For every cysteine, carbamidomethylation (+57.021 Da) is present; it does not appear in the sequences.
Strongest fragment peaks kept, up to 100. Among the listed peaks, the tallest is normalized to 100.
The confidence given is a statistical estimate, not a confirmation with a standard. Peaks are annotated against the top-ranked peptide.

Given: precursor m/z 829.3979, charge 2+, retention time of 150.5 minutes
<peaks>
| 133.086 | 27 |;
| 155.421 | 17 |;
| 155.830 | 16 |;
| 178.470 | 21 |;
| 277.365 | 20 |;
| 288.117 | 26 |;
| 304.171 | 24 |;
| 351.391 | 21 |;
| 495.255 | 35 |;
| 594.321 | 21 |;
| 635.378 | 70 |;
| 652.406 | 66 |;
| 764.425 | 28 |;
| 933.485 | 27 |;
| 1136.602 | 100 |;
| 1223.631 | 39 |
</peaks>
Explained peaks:
- y5, 495.255
- y6, 594.321
- y8, 764.425
- y11, 1136.602
- y12, 1223.631
- b3, 288.117
Possible identities:
1. TEGM(ox)SPQFGLVGFSGK (90%)
Molecular formula: C73H112N18O24S | Monoisotopic mass: 1656.7818 Da | Protein: Apolipophorin (2, A0A2B4RUI0) | Protein positions: 2746-2761 | Organism: Stylophora pistillata | Measured neutral mass: 1656.781 Da

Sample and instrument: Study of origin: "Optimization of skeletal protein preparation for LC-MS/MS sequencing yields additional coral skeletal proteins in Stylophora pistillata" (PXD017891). Source species: Stylophora pistillata. Sample conditions: material: skeleton organic matrix; extract: water-insoluble organic matrix (ISOM). Cleavage enzyme: trypsin. Instrument: Orbitrap Fusion Lumos.